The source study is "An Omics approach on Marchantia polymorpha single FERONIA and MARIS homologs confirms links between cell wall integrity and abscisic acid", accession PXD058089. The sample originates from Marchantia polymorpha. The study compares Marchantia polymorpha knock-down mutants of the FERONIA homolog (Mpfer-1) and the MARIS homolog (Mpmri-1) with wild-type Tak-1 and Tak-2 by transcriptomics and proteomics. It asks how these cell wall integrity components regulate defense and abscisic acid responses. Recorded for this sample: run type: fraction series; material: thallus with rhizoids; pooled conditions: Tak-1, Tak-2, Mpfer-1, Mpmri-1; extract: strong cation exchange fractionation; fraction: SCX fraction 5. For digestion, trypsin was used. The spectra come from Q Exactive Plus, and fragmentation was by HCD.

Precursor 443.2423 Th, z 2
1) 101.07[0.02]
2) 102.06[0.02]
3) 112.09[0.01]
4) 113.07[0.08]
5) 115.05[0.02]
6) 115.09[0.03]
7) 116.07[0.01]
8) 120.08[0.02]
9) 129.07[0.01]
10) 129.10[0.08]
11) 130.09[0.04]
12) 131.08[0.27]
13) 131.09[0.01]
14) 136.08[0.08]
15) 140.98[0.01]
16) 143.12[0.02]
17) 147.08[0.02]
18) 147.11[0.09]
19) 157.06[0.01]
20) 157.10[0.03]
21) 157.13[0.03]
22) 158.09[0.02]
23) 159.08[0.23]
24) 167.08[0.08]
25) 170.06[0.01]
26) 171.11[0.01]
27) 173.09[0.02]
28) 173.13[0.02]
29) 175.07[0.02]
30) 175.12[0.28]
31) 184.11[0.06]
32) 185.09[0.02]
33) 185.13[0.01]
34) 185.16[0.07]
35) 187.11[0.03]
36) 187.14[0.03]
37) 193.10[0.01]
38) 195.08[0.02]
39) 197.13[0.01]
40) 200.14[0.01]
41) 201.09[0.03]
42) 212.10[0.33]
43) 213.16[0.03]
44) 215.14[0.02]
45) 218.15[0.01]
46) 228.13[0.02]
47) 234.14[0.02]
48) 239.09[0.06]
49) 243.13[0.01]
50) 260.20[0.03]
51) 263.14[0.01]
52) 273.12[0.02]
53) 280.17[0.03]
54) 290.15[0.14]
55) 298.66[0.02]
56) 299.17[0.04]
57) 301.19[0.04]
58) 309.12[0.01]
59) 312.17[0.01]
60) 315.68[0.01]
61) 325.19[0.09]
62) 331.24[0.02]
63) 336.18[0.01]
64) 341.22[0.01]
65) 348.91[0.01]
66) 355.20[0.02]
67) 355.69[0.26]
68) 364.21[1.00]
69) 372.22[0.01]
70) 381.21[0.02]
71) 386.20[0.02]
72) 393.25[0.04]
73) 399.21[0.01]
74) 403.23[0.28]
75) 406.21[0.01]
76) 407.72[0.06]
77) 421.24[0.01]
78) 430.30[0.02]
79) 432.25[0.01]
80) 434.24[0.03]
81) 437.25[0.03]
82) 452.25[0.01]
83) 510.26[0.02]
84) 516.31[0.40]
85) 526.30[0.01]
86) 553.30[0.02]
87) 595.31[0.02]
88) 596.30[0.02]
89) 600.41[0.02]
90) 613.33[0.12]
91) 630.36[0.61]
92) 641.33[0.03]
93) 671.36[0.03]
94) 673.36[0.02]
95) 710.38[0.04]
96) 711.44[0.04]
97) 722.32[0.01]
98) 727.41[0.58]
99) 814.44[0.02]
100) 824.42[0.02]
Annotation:
m/z 175.12: y1
m/z 290.15: y2
m/z 403.23: y3
m/z 516.31: y4
m/z 630.36: y5
m/z 315.68: y5^2
m/z 727.41: y6
m/z 364.21: y6^2
m/z 814.44: y7
m/z 407.72: y7^2
m/z 159.08: b2
m/z 158.09: y1-NH3
m/z 273.12: y2-NH3
m/z 386.20: y3-NH3
m/z 613.33: y5-NH3
m/z 710.38: y6-NH3
m/z 355.20: y6-H2O^2
m/z 355.69: y6-NH3^2
m/z 399.21: y7-NH3^2
m/z 131.08: a2
m/z 228.13: a3
m/z 434.24: p-H2O^2
m/z 157.10: int(SP-CO)
m/z 167.08: int(SP-H2O)
m/z 184.11: int(PN-CO)
m/z 185.09: int(SP)
m/z 212.10: int(PN)
m/z 325.19: int(PNL)
m/z 341.22: int(NLL)
m/z 553.30: int(PNLLD)
m/z 112.09: imm. R-NH3
Ranking:
- ASPNLLDR [near certain]
Modifications: none | Formula: C37H64N12O13 | Theoretical neutral mass: 884.4716 Da | Error: -1.7 ppm | Intensity explained: 75% | Cleavages seen: 7 of 7 | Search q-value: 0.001 | Observed mass: 884.470 Da | Order not shown by the fragments: none